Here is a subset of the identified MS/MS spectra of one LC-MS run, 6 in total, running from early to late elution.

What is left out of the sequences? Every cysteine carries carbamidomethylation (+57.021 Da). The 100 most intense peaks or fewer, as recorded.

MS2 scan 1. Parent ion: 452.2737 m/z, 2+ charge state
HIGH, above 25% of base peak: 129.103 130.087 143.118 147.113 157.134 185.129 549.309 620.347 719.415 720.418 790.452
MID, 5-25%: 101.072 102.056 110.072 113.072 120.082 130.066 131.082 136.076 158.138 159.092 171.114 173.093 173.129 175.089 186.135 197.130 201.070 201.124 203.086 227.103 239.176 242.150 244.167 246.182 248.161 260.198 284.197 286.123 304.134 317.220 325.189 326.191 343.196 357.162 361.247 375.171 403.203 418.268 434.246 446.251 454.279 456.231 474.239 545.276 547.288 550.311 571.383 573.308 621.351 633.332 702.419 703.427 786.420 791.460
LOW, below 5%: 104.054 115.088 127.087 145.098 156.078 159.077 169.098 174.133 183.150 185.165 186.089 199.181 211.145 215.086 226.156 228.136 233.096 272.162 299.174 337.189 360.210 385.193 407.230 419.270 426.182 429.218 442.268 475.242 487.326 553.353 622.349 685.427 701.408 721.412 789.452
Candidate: LAVAMTAVK
Conf.: very high, 99%
Mass error: +7.7 ppm | Cleavages seen: 8 of 8 | Taxon: Homo sapiens | Neutral mass: 902.533 Da | Order not fixed by the main ion series: none
Annotation:
| m/z | ion |
|---|---|
| 147.113 | y1 +K |
| 246.182 | y2 +V |
| 317.220 | y3 +A |
| 418.268 | y4 +T |
| 549.309 | y5 +M |
| 620.347 | y6 +A |
| 719.415 | y7 +V |
| 360.210 | y7 2+ |
| 790.452 | y8 +A |
| 185.129 | b2 +LA |
| 284.197 | b3 +V |
| 129.103 | y1-H2O |
| 130.087 | y1-NH3 |
| 201.124 | y4-NH3 2+ |
| 701.408 | y7-H2O |
| 157.134 | a2 |
| 143.118 | internal AV-CO |
| 145.098 | internal TA-CO |
| 171.114 | internal AV |
| 173.093 | internal TA |
| 175.089 | internal AM-CO |
| 203.086 | internal AM |
| 215.086 | internal MT-H2O |
| 233.096 | internal MT |
| 242.150 | internal AVA |
| 272.162 | internal TAV |
| 286.123 | internal AMT-H2O |
| 304.134 | internal AMT |
| 375.171 | internal AMTA |
| 403.203 | internal VAMT |
| 104.054 | immonium M |
| 158.138 | a2 13C |
| 186.135 | b2 13C |
| 419.270 | y4 13C |
| 550.311 | y5 13C |
| 621.351 | y6 13C |
| 622.349 | y6 13C2 |
| 720.418 | y7 13C |
| 791.460 | y8 13C |

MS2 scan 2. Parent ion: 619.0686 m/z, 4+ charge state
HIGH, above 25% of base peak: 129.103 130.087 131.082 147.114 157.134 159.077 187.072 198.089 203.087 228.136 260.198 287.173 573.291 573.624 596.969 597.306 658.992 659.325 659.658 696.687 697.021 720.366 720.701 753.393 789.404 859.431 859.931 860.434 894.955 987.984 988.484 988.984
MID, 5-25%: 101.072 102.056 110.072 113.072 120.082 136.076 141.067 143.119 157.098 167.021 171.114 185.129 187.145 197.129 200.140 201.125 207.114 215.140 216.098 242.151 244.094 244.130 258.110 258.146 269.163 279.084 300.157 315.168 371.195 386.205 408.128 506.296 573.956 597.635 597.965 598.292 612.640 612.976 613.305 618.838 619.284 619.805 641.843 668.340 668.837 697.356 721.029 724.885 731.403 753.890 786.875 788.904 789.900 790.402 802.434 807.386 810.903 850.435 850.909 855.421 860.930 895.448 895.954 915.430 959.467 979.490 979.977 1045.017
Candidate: ASGVALGEAPDHSYESLRVTSAQK
Conf.: high, 90%
Mass error: +8.4 ppm | Cleavages seen: 11 of 23 | Taxon: Homo sapiens | Neutral mass: 2472.245 Da | Order not fixed by the main ion series: A1-S2, H12-Q23
Annotation:
| m/z | ion |
|---|---|
| 147.114 | y1 +K |
| 753.393 | y13 2+ |
| 810.903 | y14 2+ +D |
| 859.431 | y15 2+ +P |
| 573.291 | y15 3+ |
| 894.955 | y16 2+ +A |
| 596.969 | y16 3+ |
| 959.467 | y17 2+ +E |
| 987.984 | y18 2+ +G |
| 658.992 | y18 3+ |
| 696.687 | y19 3+ +L |
| 720.366 | y20 3+ +A |
| 159.077 | b2 +AS |
| 216.098 | b3 +G |
| 315.168 | b4 +V |
| 386.205 | b5 +A |
| 129.103 | y1-H2O |
| 130.087 | y1-NH3 |
| 258.146 | y2-NH3 |
| 850.435 | y15-H2O 2+ |
| 141.067 | b2-H2O |
| 198.089 | b3-H2O |
| 131.082 | a2 |
| 287.173 | a4 |
| 143.119 | internal VA-CO |
| 157.098 | internal GV |
| 157.134 | internal AL-CO |
| 171.114 | internal VA |
| 185.129 | internal AL |
| 187.072 | internal GE |
| 201.125 | internal SL |
| 228.136 | internal GVA |
| 242.151 | internal ALG |
| 244.130 | internal SGV |
| 258.110 | internal GEA |
| 300.157 | internal LGE |
| 371.195 | internal ALGE |
| 101.072 | immonium Q |
| 102.056 | immonium E |
| 110.072 | immonium H |
| 136.076 | immonium Y |
| 573.624 | y15 3+ 13C |
| 573.956 | y15 3+ 13C2 |
| 597.306 | y16 3+ 13C |
| 597.635 | y16 3+ 13C2 |
| 597.965 | y16 3+ 13C3 |
| 659.325 | y18 3+ 13C |
| 659.658 | y18 3+ 13C2 |
| 697.021 | y19 3+ 13C |
| 697.356 | y19 3+ 13C2 |
| 720.701 | y20 3+ 13C |
| 753.890 | y13 2+ 13C |
| 859.931 | y15 2+ 13C |
| 860.434 | y15 2+ 13C2 |
| 860.930 | y15 2+ 13C3 |
| 988.484 | y18 2+ 13C |
| 988.984 | y18 2+ 13C2 |

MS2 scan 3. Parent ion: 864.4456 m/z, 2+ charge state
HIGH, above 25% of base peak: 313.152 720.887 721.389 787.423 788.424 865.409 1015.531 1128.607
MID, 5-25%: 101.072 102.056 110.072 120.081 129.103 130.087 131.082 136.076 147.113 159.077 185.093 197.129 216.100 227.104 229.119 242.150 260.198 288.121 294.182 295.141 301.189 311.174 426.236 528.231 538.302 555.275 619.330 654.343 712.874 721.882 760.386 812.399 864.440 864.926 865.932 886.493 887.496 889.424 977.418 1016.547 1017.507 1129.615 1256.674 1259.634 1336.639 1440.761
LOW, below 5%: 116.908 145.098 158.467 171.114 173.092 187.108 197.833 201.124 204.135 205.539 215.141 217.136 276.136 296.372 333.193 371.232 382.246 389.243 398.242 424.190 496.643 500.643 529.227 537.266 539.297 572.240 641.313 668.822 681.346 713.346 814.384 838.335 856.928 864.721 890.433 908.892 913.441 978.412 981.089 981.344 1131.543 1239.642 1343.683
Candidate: SAEPSQLEVPATEEIK
Conf.: very high, 99%
Mass error: +8.2 ppm | Cleavages seen: 12 of 15 | Taxon: Homo sapiens | Neutral mass: 1726.877 Da | Order not fixed by the main ion series: S1-A2, P10-A11, T12-E13
Annotation:
| m/z | ion |
|---|---|
| 147.113 | y1 +K |
| 260.198 | y2 +I |
| 389.243 | y3 +E |
| 619.330 | y5 +TE |
| 787.423 | y7 +PA |
| 886.493 | y8 +V |
| 1015.531 | y9 +E |
| 1128.607 | y10 +L |
| 1256.674 | y11 +Q |
| 1343.683 | y12 +S |
| 1440.761 | y13 +P |
| 720.887 | y13 2+ |
| 159.077 | b2 +SA |
| 288.121 | b3 +E |
| 713.346 | b7 |
| 129.103 | y1-H2O |
| 130.087 | y1-NH3 |
| 371.232 | y3-H2O |
| 1239.642 | y11-NH3 |
| 812.399 | y15-NH3 2+ |
| 131.082 | a2 |
| 864.440 | p 2+ |
| 145.098 | internal AT-CO |
| 173.092 | internal AT |
| 185.093 | internal PS |
| 197.129 | internal VP |
| 201.124 | internal EV-CO |
| 216.100 | internal SQ |
| 227.104 | internal EP |
| 229.119 | internal EV |
| 242.150 | internal QL |
| 295.141 | internal PSQ-H2O |
| 313.152 | internal PSQ |
| 426.236 | internal PSQL |
| 528.231 | internal PATEE |
| 555.275 | internal PSQLE |
| 641.313 | internal PATEEI |
| 654.343 | internal PSQLEV |
| 101.072 | immonium Q |
| 102.056 | immonium E |
| 721.389 | y13 2+ 13C |
| 788.424 | y7 13C |
| 887.496 | y8 13C |
| 1129.615 | y10 13C |

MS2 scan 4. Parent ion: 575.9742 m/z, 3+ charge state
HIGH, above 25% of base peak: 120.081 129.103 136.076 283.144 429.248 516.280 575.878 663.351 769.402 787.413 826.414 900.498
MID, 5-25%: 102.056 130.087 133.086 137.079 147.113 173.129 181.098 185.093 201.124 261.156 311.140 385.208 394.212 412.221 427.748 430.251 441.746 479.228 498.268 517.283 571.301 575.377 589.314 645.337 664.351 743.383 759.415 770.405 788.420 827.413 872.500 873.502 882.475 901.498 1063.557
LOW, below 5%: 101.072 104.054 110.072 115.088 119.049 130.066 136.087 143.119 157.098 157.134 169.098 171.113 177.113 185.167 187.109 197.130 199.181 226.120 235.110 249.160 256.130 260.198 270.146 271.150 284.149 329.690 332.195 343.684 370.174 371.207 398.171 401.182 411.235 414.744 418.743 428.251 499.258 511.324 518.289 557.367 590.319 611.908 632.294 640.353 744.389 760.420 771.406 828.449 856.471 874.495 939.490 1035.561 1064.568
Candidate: EVRGFPTIYFSPANK
Conf.: very high, 99%
Mass error: +7.0 ppm | Cleavages seen: 10 of 14 | Taxon: Homo sapiens | Neutral mass: 1724.901 Da | Order not fixed by the main ion series: E1-F5
Annotation:
| m/z | ion |
|---|---|
| 147.113 | y1 +K |
| 261.156 | y2 +N |
| 332.195 | y3 +A |
| 429.248 | y4 +P |
| 516.280 | y5 +S |
| 663.351 | y6 +F |
| 826.414 | y7 +Y |
| 939.490 | y8 +I |
| 589.314 | b5 |
| 343.684 | b6 2+ +P |
| 787.413 | b7 +T |
| 394.212 | b7 2+ |
| 900.498 | b8 +I |
| 1063.557 | b9 +Y |
| 129.103 | y1-H2O |
| 130.087 | y1-NH3 |
| 411.235 | y4-H2O |
| 412.221 | y4-NH3 |
| 498.268 | y5-H2O |
| 499.258 | y5-NH3 |
| 645.337 | y6-H2O |
| 571.301 | b5-H2O |
| 769.402 | b7-H2O |
| 385.208 | b7-H2O 2+ |
| 882.475 | b8-H2O |
| 441.746 | b8-H2O 2+ |
| 102.056 | a1 |
| 201.124 | a2 |
| 759.415 | a7 |
| 872.500 | a8 |
| 1035.561 | a9 |
| 157.098 | internal SP-CO |
| 169.098 | internal PA |
| 185.093 | internal SP |
| 235.110 | internal FS |
| 256.130 | internal SPA |
| 283.144 | internal YF-CO |
| 311.140 | internal YF |
| 370.174 | internal SPAN |
| 398.171 | internal YFS |
| 120.081 | immonium F |
| 136.076 | immonium Y |
| 137.079 | immonium Y 13C |
| 284.149 | internal YF-CO 13C |
| 430.251 | y4 13C |
| 517.283 | y5 13C |
| 518.289 | y5 13C2 |
| 590.319 | b5 13C |
| 664.351 | y6 13C |
| 760.420 | a7 13C |
| 770.405 | b7-H2O 13C |
| 771.406 | b7-H2O 13C2 |
| 788.420 | b7 13C |
| 827.413 | y7 13C |
| 873.502 | a8 13C |
| 901.498 | b8 13C |
| 1064.568 | b9 13C |

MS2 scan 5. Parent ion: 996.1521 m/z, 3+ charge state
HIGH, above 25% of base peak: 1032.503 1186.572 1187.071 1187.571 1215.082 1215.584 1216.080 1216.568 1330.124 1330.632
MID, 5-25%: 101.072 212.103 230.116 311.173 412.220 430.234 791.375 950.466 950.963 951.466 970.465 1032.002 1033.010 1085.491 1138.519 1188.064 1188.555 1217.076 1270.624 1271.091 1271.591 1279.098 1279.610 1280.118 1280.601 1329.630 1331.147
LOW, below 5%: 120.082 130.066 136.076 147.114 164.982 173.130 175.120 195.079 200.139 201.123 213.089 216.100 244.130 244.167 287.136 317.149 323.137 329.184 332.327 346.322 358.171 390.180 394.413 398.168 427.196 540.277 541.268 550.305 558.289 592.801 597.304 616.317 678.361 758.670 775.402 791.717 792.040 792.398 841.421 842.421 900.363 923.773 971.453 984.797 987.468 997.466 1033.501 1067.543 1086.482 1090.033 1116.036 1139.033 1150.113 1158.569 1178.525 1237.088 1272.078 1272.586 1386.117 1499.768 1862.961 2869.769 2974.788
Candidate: LSQTQGPPDYPRFVESVDEYQFVER
Conf.: very high, 99%
Mass error: +6.7 ppm | Cleavages seen: 13 of 24 | Taxon: Homo sapiens | Neutral mass: 2985.434 Da | Order not fixed by the main ion series: L1-S2, P7-D9, P11-V17, F22-E24
Annotation:
| m/z | ion |
|---|---|
| 175.120 | y1 +R |
| 550.305 | y4 +FVE |
| 678.361 | y5 +Q |
| 841.421 | y6 +Y |
| 970.465 | y7 +E |
| 1085.491 | y8 +D |
| 950.466 | y15 2+ |
| 1032.002 | y16 2+ +Y |
| 1186.572 | y19 2+ +PPD |
| 1215.082 | y20 2+ +G |
| 1279.098 | y21 2+ +Q |
| 1329.630 | y22 2+ +T |
| 201.123 | b2 +LS |
| 329.184 | b3 +Q |
| 430.234 | b4 +T |
| 558.289 | b5 +Q |
| 287.136 | y2-NH3 |
| 311.173 | b3-H2O |
| 412.220 | b4-H2O |
| 540.277 | b5-H2O |
| 541.268 | b5-NH3 |
| 597.304 | b6-H2O |
| 792.398 | b8-NH3 |
| 173.130 | a2 |
| 212.103 | internal QT-H2O |
| 213.089 | internal PD |
| 216.100 | internal SQ |
| 230.116 | internal QT |
| 317.149 | internal SQT |
| 358.171 | internal QTQ |
| 101.072 | immonium Q |
| 120.082 | immonium F |
| 136.076 | immonium Y |
| 842.421 | y6 13C |
| 950.963 | y15 2+ 13C |
| 951.466 | y15 2+ 13C2 |
| 1032.503 | y16 2+ 13C |
| 1033.010 | y16 2+ 13C2 |
| 1187.071 | y19 2+ 13C |
| 1187.571 | y19 2+ 13C2 |
| 1188.064 | y19 2+ 13C3 |
| 1215.584 | y20 2+ 13C |
| 1216.080 | y20 2+ 13C2 |
| 1279.610 | y21 2+ 13C |
| 1280.118 | y21 2+ 13C2 |
| 1330.124 | y22 2+ 13C |
| 1330.632 | y22 2+ 13C2 |

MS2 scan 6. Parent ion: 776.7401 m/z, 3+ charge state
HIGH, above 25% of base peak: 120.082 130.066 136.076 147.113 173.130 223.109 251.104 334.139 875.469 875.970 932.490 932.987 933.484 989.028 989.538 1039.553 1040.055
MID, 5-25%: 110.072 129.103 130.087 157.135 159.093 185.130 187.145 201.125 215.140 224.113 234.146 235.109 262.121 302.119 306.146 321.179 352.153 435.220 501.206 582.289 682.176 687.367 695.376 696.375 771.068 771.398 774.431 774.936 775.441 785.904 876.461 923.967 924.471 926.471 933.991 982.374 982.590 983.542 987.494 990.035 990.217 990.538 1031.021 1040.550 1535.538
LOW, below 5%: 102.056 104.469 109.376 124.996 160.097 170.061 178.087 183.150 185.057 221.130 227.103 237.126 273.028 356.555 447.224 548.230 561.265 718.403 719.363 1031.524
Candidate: SYTLNSDLARLGVQDLFNSSK
Conf.: very high, 99%
Mass error: +9.8 ppm | Cleavages seen: 11 of 20 | Taxon: Homo sapiens | Neutral mass: 2327.198 Da | Order not fixed by the main ion series: S1-Y2, S6-D7, L8-D15
Annotation:
| m/z | ion |
|---|---|
| 147.113 | y1 +K |
| 234.146 | y2 +S |
| 321.179 | y3 +S |
| 435.220 | y4 +N |
| 582.289 | y5 +F |
| 695.376 | y6 +L |
| 774.431 | y14 2+ |
| 875.469 | y16 2+ +SD |
| 932.490 | y17 2+ +N |
| 989.028 | y18 2+ +L |
| 1039.553 | y19 2+ +T |
| 251.104 | b2 +SY |
| 352.153 | b3 +T |
| 129.103 | y1-H2O |
| 130.087 | y1-NH3 |
| 923.967 | y17-NH3 2+ |
| 334.139 | b3-H2O |
| 447.224 | b4-H2O |
| 561.265 | b5-H2O |
| 687.367 | b13-NH3 2+ |
| 223.109 | a2 |
| 771.068 | p-NH3 3+ |
| 157.135 | internal LA-CO |
| 185.130 | internal LA |
| 187.145 | internal TL-CO |
| 215.140 | internal TL |
| 262.121 | internal FN |
| 120.082 | immonium F |
| 136.076 | immonium Y |
| 224.113 | a2 13C |
| 696.375 | y6 13C |
| 771.398 | p-NH3 3+ 13C |
| 774.936 | y14 2+ 13C |
| 775.441 | y14 2+ 13C2 |
| 875.970 | y16 2+ 13C |
| 924.471 | y17-NH3 2+ 13C |
| 932.987 | y17 2+ 13C |
| 933.484 | y17 2+ 13C2 |
| 933.991 | y17 2+ 13C3 |
| 989.538 | y18 2+ 13C |
| 990.035 | y18 2+ 13C2 |
| 990.538 | y18 2+ 13C3 |
| 1040.055 | y19 2+ 13C |
| 1040.550 | y19 2+ 13C2 |

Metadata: Organism: Homo sapiens. Conditions of this sample: method: Q Exactive, LC-MS/MS. Fragmentation | HCD.